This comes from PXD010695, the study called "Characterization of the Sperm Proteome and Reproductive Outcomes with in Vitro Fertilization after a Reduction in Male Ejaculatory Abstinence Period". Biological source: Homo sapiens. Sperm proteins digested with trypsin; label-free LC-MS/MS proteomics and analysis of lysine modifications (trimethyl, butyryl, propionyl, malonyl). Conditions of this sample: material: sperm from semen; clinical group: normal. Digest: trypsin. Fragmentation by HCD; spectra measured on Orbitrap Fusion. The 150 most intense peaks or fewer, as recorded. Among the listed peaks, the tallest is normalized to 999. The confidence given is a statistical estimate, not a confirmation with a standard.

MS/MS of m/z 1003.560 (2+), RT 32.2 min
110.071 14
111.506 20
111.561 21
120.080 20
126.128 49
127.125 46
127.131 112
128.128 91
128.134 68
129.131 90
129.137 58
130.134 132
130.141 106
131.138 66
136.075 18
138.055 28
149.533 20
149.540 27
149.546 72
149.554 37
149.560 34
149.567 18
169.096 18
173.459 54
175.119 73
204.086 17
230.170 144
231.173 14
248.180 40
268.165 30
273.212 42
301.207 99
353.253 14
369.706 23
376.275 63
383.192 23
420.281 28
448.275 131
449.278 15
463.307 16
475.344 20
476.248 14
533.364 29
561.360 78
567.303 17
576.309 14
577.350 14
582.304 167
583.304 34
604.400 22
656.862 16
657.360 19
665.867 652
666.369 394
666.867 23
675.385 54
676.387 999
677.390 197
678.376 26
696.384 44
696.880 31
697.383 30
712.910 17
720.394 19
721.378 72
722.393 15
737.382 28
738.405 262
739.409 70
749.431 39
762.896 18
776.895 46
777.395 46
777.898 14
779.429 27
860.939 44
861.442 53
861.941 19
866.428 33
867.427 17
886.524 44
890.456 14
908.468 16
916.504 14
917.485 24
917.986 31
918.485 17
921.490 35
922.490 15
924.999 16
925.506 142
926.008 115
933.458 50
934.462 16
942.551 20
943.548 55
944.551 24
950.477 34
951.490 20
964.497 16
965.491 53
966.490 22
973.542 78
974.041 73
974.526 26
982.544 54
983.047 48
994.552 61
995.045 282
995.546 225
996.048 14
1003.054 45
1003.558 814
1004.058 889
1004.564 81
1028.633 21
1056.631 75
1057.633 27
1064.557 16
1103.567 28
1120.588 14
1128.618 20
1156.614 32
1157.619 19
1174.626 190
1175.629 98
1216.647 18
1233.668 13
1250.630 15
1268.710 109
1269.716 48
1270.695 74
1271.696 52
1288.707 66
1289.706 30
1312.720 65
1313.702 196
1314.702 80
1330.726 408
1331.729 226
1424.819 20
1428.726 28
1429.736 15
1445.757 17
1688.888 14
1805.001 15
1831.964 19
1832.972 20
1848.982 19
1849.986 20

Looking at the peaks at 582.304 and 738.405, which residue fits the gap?
The step is 156.101; arginine (R) has residue mass 156.101 and matches it.

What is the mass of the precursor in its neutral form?
2005.105 Da, obtained as 2 × (m/z − 1.00728).

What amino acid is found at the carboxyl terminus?
R = arginine.

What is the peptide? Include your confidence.
(+229.16)-AFIDPLGLPDRPFYR
ID confidence: high

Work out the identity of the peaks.
175.119 → y_1 +R
582.304 → y_4 +PFY
738.405 → y_5 +R
950.477 → y_7 +PD
1120.588 → y_9 +GL
1233.668 → y_10 +L
1330.726 → y_11 +P
665.867 → y_11^2
1445.757 → y_12 +D
301.207 → b_1 +(+229.16)-A
448.275 → b_2 +F
561.360 → b_3 +I
676.387 → b_4 +D
886.524 → b_6 +PL
943.548 → b_7 +G
1056.631 → b_8 +L
1268.710 → b_10 +PD
1424.819 → b_11 +R
712.910 → b_11^2
916.504 → b_14^2 +PFY
721.378 → y_5-NH3
933.458 → y_7-NH3
1103.567 → y_9-NH3
1216.647 → y_10-NH3
1312.720 → y_11-H2O
1313.702 → y_11-NH3
656.862 → y_11-H2O^2
657.360 → y_11-NH3^2
1428.726 → y_12-NH3
1688.888 → y_14-NH3
273.212 → a_1
420.281 → a_2
533.364 → a_3
1028.633 → a_8
994.552 → parent-H2O^2
995.045 → parent-NH3^2
1003.558 → parent^2
268.165 → internal-PLG
383.192 → internal-DPLG
120.080 → immonium F
136.075 → immonium Y
230.170 → intact tag
126.128 → reporter
127.125 → reporter
127.131 → reporter
128.128 → reporter
128.134 → reporter
129.131 → reporter
129.137 → reporter
130.134 → reporter
130.141 → reporter
131.138 → reporter
231.173 → intact tag iso1
449.278 → b_2 iso1
583.304 → y_4 iso1
666.369 → y_11^2 iso1
666.867 → y_11^2 iso2
677.390 → b_4 iso1
739.409 → y_5 iso1
934.462 → y_7-NH3 iso1
944.551 → b_7 iso1
995.546 → parent-NH3^2 iso1
996.048 → parent-NH3^2 iso2
1004.058 → parent^2 iso1
1004.564 → parent^2 iso2
1057.633 → b_8 iso1
1269.716 → b_10 iso1
1314.702 → y_11-NH3 iso1
1331.729 → y_11 iso1
1429.736 → y_12-NH3 iso1

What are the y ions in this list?
y1, y4, y5, y7, y9, y10, y11 and y12.